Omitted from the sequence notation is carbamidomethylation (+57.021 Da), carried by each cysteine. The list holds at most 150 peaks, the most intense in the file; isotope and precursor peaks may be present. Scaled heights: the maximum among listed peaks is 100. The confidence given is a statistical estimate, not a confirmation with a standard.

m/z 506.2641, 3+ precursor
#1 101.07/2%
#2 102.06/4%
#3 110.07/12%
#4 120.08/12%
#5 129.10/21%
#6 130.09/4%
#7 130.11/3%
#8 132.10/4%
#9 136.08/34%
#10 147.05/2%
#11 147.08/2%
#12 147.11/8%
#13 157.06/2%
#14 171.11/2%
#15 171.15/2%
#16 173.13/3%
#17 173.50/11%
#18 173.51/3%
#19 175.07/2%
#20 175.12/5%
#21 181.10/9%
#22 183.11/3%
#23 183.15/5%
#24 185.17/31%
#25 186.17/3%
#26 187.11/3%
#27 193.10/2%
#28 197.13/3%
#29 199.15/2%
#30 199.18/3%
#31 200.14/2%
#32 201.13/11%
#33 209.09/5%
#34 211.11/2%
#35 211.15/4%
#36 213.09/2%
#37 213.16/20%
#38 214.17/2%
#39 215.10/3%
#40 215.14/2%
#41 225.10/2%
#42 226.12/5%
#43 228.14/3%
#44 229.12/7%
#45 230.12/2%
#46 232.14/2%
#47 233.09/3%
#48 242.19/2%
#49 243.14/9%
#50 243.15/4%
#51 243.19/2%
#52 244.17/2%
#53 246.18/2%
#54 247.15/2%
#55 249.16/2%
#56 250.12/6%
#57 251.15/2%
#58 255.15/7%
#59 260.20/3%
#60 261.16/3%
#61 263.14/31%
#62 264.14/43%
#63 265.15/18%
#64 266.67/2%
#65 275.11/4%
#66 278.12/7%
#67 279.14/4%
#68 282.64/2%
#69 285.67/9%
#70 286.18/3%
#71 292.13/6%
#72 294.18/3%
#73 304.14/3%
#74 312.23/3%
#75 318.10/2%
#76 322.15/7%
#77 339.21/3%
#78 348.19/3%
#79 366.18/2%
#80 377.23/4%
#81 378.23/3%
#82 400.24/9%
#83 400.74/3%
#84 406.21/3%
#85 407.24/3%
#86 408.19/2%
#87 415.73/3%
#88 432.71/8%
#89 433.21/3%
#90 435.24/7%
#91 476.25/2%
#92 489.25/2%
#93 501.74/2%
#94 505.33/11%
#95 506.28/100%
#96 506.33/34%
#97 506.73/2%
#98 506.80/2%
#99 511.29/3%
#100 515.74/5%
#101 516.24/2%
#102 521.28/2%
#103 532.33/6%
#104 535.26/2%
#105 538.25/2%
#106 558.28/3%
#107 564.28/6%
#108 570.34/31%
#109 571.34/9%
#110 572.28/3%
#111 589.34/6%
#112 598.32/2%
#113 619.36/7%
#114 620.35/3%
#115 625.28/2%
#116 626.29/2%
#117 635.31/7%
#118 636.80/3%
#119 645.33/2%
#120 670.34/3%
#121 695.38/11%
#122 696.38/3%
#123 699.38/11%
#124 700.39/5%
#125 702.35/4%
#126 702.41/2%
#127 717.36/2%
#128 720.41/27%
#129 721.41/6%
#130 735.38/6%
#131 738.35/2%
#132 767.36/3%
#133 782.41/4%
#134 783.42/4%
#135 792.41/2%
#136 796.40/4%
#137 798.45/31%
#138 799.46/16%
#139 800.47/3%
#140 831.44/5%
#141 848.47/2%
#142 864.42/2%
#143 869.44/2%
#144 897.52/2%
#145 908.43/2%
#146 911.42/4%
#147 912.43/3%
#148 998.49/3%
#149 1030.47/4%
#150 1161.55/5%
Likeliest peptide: INKYESSPSHIEL (high)
PTMs: none; Theoretical neutral mass: 1515.7569 Da; Explained intensity: 13%; Cleavage: one end was not made by the enzyme; Residues the ladder does not order: I11-E12
Fragment annotation: 136.08 -> imm. Y | 110.07 -> imm. H | 695.38 -> y6 | 243.14 -> y2-H2O | 735.38 -> b6 | 1161.55 -> y10 | 102.06 -> imm. E | 132.10 -> y1 | 702.35 -> y12++ | 782.41 -> y7 | 348.19 -> y6++ | 572.28 -> b10++ | 696.38 -> y6 isotope | 228.14 -> b2 | 339.21 -> b3-NH3 | 998.49 -> y9 | 511.29 -> y4 | 645.33 -> y11++ | 869.44 -> y8 | 211.11 -> b2-NH3 | 598.32 -> y5 | 200.14 -> a2 | 717.36 -> b6-H2O | 247.15 -> y4-H2O++

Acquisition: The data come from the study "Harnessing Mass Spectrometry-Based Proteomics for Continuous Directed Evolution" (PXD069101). Source organism: Saccharomyces cerevisiae. Sample conditions: method: nano C18 LC, Orbitrap Fusion DDA, label-free. Digestion was done with trypsin. Fragment ions were generated by HCD.